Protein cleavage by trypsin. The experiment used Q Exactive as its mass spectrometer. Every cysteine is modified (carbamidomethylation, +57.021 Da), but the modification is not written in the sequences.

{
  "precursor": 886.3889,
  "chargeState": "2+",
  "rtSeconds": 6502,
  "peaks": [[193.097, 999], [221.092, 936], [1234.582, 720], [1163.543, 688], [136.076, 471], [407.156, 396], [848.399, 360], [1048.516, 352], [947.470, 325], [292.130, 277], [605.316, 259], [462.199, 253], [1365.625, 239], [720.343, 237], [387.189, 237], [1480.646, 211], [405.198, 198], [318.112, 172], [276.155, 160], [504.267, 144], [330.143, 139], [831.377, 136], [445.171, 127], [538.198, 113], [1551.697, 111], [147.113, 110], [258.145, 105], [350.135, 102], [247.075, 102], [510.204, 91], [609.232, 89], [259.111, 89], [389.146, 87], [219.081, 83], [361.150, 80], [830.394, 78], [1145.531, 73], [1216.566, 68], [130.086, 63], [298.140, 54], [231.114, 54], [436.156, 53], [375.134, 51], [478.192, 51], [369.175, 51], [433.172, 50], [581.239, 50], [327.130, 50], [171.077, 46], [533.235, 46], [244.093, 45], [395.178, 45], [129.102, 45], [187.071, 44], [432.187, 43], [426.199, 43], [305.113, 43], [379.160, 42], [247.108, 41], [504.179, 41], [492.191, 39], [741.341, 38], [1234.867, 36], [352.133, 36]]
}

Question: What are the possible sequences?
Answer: GYADMADTVQDTVEEK, confident

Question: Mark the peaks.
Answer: {"129.102": "y1-H2O", "130.086": "y1-NH3", "136.076": "imm. Y", "147.113": "y1", "187.071": "AD internal", "193.097": "a2", "219.081": "DM-CO internal", "221.092": "b2", "244.093": "QD internal", "247.075": "DM internal", "258.145": "y2-H2O", "276.155": "y2", "292.130": "b3", "318.112": "ADM internal", "350.135": "YAD internal", "379.160": "a4", "387.189": "y3-H2O", "389.146": "b4-H2O", "405.198": "y3", "407.156": "b4", "504.267": "y4", "510.204": "a5", "538.198": "b5", "581.239": "a6", "605.316": "y5", "609.232": "b6", "720.343": "y6", "830.394": "y7-H2O", "831.377": "y7-NH3", "848.399": "y7", "947.470": "y8", "1048.516": "y9", "1145.531": "y10-H2O", "1163.543": "y10", "1216.566": "y11-H2O", "1234.582": "y11", "1365.625": "y12", "1480.646": "y13", "1551.697": "y14"}

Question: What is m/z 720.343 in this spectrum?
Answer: The peak at m/z 720.343 is y6: the last 6 residues (DTVEEK), charge 1+.

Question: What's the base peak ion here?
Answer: The ion at m/z 193.097 is a2, corresponding to the first 2 residues (GY), charge 1+, minus CO.

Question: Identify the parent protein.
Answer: Uncharacterized protein (LtaPh_0305800, A0A640K7D3, Leishmania tarentolae), residues 366 to 381.